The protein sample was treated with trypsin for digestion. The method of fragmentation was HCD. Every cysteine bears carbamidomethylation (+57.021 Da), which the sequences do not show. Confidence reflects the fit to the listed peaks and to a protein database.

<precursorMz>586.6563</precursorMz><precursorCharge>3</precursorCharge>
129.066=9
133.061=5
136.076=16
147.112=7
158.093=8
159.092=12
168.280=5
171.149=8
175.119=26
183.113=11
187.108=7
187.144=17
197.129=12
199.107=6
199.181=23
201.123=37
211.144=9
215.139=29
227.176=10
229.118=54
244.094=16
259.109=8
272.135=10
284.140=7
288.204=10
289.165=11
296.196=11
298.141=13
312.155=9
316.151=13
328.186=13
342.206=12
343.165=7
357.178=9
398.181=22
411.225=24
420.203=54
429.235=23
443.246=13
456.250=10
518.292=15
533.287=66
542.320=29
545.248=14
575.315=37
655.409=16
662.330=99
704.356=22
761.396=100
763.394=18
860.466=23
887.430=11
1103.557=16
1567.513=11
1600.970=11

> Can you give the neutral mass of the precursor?
1756.947 Da = 3 × (m/z − 1.00728).

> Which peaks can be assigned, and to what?
y1: 175.119
y2: 289.165
y3: 420.203
y4: 533.287
y5: 662.330
y6: 761.396
y7: 860.466
y9: 1103.557
b2: 229.118
b3: 328.186
b4: 429.235
b5: 542.320
b6: 655.409
y1-NH3: 158.093
y2-NH3: 272.135
b4-H2O: 411.225
a2: 201.123
int(TL-CO): 187.144
int(TL-H2O): 197.129
int(LL-CO): 199.181
int(TL): 215.139
int(LL): 227.176
int(DQ): 244.094
int(DVT-H2O): 298.141
int(DVT): 316.151
int(LDQ): 357.178

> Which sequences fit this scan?
IDVTLLDQVVEIMNR (99%)